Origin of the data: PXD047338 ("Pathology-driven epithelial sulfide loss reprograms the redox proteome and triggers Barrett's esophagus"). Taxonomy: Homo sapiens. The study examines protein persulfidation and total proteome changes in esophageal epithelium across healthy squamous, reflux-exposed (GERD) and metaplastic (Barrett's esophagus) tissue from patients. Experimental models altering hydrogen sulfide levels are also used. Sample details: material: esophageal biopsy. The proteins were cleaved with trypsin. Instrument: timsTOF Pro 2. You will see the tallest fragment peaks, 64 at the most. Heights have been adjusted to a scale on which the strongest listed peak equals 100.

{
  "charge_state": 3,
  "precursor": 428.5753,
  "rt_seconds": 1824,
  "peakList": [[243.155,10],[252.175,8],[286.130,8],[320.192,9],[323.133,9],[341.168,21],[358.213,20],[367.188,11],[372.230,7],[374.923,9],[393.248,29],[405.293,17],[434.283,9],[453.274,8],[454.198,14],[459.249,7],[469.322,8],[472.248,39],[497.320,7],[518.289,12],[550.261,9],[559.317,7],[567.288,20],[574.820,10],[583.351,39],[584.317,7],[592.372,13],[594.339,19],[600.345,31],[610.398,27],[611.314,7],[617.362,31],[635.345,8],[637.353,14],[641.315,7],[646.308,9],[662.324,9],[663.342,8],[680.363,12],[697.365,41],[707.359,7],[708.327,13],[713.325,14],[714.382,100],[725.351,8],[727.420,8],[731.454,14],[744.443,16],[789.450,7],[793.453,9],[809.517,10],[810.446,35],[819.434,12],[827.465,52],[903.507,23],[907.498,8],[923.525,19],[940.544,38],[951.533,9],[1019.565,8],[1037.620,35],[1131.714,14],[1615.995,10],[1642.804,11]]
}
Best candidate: M[Oxidation]VPLLNKNNPK
ID confidence: 0.99
PTMs: oxidation on M1
Formula: C56H98N16O16S
Precursor error: -2.1 ppm
Intensity explained: 41%
Backbone bonds with an ion: 7 of 10
Measured neutral mass: 1282.704 Da
Fragment annotation: 358.213 is y3, 393.248 is b4-CH4SO, 472.248 is y4, 600.345 is y5, 697.365 is y6-NH3, 714.382 is y6, 810.446 is y7-NH3, 827.465 is y7, 923.525 is y8-NH3, 940.544 is y8, 1037.620 is y9